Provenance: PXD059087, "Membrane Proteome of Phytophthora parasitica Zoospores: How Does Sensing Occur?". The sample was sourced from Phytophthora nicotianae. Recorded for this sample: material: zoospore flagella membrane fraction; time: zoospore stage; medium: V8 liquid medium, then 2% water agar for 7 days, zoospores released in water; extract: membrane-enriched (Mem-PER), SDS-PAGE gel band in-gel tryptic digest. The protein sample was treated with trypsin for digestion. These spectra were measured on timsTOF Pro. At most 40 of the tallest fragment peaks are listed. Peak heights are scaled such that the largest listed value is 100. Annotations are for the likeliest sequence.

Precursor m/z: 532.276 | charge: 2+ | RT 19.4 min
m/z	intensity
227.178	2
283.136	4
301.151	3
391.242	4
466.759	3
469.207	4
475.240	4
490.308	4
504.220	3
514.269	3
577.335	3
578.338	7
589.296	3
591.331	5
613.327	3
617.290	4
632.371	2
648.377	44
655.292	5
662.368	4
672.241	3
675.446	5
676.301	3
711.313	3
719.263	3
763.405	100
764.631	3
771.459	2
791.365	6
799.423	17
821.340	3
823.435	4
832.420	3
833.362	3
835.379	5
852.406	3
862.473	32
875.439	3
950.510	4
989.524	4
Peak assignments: 391.24 (y3 +MLK); 490.31 (y4 +V); 577.34 (y5 +S); 648.38 (y6 +A); 763.41 (y7 +D); 862.47 (y8 +V); 301.15 (b4); 469.21 (b6-H2O)
Best candidate: GGSVDASVMLK (prob. 99%)
Mods: none; Formula: C44H78N12O16S; Intensity explained: 60%; Bonds covered: 6 of 10; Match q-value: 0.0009; Precursor neutral mass: 1062.537 Da